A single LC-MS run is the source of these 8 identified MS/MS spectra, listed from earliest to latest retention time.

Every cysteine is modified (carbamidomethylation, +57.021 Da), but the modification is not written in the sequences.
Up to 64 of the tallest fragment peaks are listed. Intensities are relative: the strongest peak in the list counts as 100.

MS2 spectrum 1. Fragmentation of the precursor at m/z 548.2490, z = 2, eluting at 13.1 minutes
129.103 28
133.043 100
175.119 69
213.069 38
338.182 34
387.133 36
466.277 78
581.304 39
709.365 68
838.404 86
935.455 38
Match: CPEQDKYR
Certainty: 99%
Monoisotopic mass: 1094.4815 Da
Protein match: Myeloperoxidase (MPO, P05164)
Position in protein: 167-174
Neutral mass: 1094.483 Da
Ions assigned: a(1)+ = 133.043 | y(6)+ = 838.404 | y(3)+ = 466.277 | y(1)+ = 175.119 | y(5)+ = 709.365 | y(4)+ = 581.304 | y(7)+ = 935.455 | b(3)+ = 387.133 | y(2)+ = 338.182

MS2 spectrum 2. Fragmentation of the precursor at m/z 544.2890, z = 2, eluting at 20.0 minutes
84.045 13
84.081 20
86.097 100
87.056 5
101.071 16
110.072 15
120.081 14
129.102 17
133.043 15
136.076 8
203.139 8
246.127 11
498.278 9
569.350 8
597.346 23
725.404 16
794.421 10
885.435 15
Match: RLGNGVQCLA
Certainty: 85%
Monoisotopic mass: 1086.5604 Da
Protein match: Neutrophil elastase (ELANE, P08246)
Position in protein: 144-153
Neutral mass: 1086.563 Da
Ions assigned: L/I immonium = 86.097 | b(6)+ = 597.346 | Q immonium = 101.071 | b(7)+ = 725.404 | b(8)+ = 885.435 | C(cam) immonium = 133.043 | Q-NH3 immonium = 84.045 | b(5)+ = 498.278 | y(2)+ = 203.139 | a(6)+ = 569.350 | N immonium = 87.056

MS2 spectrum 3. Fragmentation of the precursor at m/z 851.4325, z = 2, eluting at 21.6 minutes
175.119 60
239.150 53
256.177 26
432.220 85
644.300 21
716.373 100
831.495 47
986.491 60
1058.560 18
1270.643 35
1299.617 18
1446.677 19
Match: VRFPTDQLTPDQER
Certainty: 90%
Monoisotopic mass: 1700.8482 Da
Protein match: Myeloperoxidase (MPO, P05164)
Position in protein: 235-248
Neutral mass: 1700.850 Da
Ions assigned: b(6)+ = 716.373 | y(3)+ = 432.220 | y(1)+ = 175.119 | y(8)+ = 986.491 | b(2)-NH3+ = 239.150 | b(11)+ = 1270.643 | b(2)+ = 256.177 | y(5)+ = 644.300 | y(12)+ = 1446.677 | b(9)+ = 1058.560 | y(11)+ = 1299.617

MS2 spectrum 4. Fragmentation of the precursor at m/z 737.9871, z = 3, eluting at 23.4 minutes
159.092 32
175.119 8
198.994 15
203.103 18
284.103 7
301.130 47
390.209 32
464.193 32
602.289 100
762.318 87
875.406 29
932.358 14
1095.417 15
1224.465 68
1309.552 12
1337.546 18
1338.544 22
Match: SDEAERDEYELLCPDNTR
Certainty: 90%
Monoisotopic mass: 2210.9386 Da
Protein match: Lactotransferrin (LTF, P02788)
Position in protein: 238-255
Neutral mass: 2210.939 Da
Ions assigned: y(5)+ = 602.289 | y(6)+ = 762.318 | b(10)+ = 1224.465 | y(3)+ = 390.209 | y(7)+ = 875.406 | b(11)+ isotope = 1338.544 | b(11)+ = 1337.546 | b(9)+ = 1095.417 | b(8)+ = 932.358 | a(11)+ = 1309.552 | y(1)+ = 175.119

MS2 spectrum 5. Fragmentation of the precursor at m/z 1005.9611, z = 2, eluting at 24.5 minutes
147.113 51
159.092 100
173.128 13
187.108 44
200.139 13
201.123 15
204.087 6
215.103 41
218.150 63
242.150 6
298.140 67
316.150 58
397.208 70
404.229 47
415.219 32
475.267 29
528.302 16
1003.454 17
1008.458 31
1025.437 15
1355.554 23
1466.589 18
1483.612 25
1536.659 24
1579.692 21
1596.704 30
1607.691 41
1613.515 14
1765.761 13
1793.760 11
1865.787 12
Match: DVTVLQNTDGNNNEAWAK and a sodium ion in place of a proton (+21.982 Da), position not fixed by the fragments
Certainty: 90%
Protein match: Lactotransferrin (LTF, P02788)
Position in protein: 566-583
Neutral mass: 2009.908 Da
Ions assigned: W immonium = 159.092 | b(4)-H2O+ = 397.208 | b(3)-H2O+ = 298.140 | y(2)+ = 218.150 | b(3)+ = 316.150 | y(1)+ = 147.113 | y(3)+ = 404.229 | a(2)+ = 187.108 | b(2)+ = 215.103 | b(15)+ = 1607.691 | b(4)+ = 415.219 | b(9)+ = 1008.458 | y(14)+ = 1596.704 | y(4)+ = 475.267 | y(13)+ = 1483.612 | b(14)+ = 1536.659 | y(12)+ = 1355.554 | a(15)+ = 1579.692 | y(13)-NH3+ = 1466.589 | y(9)+ = 1003.454 | b(5)+ = 528.302 | y(2)-NH3+ = 201.123 | y(2)-H2O+ = 200.139 | b(16)+ = 1793.760 | internal-LQ = 242.150

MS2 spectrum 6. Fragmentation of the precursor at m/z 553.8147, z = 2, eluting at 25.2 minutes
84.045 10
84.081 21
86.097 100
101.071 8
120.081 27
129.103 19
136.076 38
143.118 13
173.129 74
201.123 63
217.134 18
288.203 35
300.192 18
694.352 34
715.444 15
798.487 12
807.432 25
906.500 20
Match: TVVLGAYDLR
Certainty: 85%
Monoisotopic mass: 1105.6132 Da
Protein match: Azurocidin (AZU1, P20160)
Position in protein: 78-87
Neutral mass: 1105.615 Da
Ions assigned: L/I immonium = 86.097 | a(2)+ = 173.129 | b(2)+ = 201.123 | Y immonium = 136.076 | y(2)+ = 288.203 | y(6)+ = 694.352 | y(7)+ = 807.432 | y(8)+ = 906.500 | b(3)+ = 300.192

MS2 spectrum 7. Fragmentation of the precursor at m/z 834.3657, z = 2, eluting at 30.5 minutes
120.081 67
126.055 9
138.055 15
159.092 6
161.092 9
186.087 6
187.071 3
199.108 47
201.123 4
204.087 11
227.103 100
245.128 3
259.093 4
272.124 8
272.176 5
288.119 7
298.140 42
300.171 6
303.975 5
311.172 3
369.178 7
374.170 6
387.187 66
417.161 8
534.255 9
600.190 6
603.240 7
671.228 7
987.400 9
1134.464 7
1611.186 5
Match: LSGGDDDAAGQFFPEAA
Certainty: 90%
Monoisotopic mass: 1666.7111 Da
Protein match: Annexin A6 (ANXA6, P08133)
Position in protein: 320-336
Neutral mass: 1666.717 Da
Ions assigned: F immonium = 120.081 | y(4)+ = 387.187 | internal-PEA = 298.140 | y(5)+ = 534.255 | b(11)+ = 987.400 | y(2)+ = 161.092 | y(3)-H2O+ = 272.124 | y(4)-H2O+ = 369.178 | b(12)+ = 1134.464 | internal-FPE = 374.170 | b(2)+ = 201.123

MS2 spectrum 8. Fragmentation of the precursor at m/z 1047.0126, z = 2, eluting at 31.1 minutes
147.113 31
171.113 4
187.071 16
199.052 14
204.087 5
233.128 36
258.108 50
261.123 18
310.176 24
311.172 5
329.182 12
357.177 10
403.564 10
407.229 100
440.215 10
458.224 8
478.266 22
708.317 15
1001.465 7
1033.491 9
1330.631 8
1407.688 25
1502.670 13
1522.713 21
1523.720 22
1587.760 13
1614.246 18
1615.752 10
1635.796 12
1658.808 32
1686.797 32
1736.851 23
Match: ADAVTLDGGFIYEAGLAPYK with a sodium ion in place of a proton (+21.982 Da) (unlocalised)
Certainty: 90%
Protein match: Lactotransferrin (LTF, P02788)
Position in protein: 73-92
Neutral mass: 2092.011 Da
Ions assigned: y(3)+ = 407.229 | b(3)+ = 258.108 | internal-PY-CO = 233.128 | a(17)+ = 1658.808 | b(17)+ = 1686.797 | y(1)+ = 147.113 | y(13)+ = 1407.688 | y(2)+ = 310.176 | y(16)+ = 1736.851 | y(4)+ = 478.266 | y(14)+ isotope = 1523.720 | y(14)+ = 1522.713 | internal-PY = 261.123 | b(2)+ = 187.071 | b(15)+ = 1502.670 | a(16)+ = 1587.760 | a(4)+ = 329.182 | y(15)+ = 1635.796 | b(16)+ = 1615.752 | b(5)-H2O+ = 440.215 | b(4)+ = 357.177 | y(9)+ = 1033.491 | b(5)+ = 458.224 | internal-AV = 171.113

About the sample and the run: The sample was sourced from Homo sapiens. Recorded for this sample: material: neutrophil extracellular trap proteins (nuclease-released); treatment: PMA (phorbol 12-myristate 13-acetate); dose: 50 nM; time: 4 h stimulation; medium: RPMI 1640 with 2% human AB serum. For digestion, trypsin was used. Acquisition instrument: Q Exactive.